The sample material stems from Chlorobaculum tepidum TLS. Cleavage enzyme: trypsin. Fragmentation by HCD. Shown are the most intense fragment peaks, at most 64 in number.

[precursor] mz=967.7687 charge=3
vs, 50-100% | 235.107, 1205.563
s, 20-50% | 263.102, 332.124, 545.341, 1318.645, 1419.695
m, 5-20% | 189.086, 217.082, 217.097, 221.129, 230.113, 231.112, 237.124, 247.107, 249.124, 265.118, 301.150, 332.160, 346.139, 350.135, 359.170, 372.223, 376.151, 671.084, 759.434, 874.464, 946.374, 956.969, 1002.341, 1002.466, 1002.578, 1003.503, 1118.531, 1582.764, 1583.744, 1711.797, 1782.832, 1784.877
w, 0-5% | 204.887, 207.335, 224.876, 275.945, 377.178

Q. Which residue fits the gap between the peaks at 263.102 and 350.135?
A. The difference is 87.033, which corresponds to serine (S), residue mass 87.032.

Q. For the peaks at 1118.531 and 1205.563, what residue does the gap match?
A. That is a gap of 87.032, so it matches serine (S) (residue mass 87.032).

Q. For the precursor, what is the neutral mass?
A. The expression (m/z − 1.00728) × 3 evaluates to 2900.284 Da.

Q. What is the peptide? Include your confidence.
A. DFSEYTFTQAEYTISDEDVDREIK [confident]

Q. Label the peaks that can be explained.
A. 235.107: a2, 1205.563: y10, 1419.695: y12, 263.102: b2, 332.124: b3-18, 545.341: y4, 1318.645: y11, 1003.503: y8, 759.434: y6, 217.082: internal-SE, 1582.764: y13, 265.118: internal-YT, 230.113: internal-TQ, 1118.531: y9, 1782.832: y15, 350.135: b3, 1711.797: y14, 874.464: y7, 247.107: internal-YT-18, 249.124: internal-TF, 301.150: internal-TQA, 189.086: internal-SE-28, 237.124: internal-YT-28, 221.129: internal-TF-28, 231.112: internal-TF-18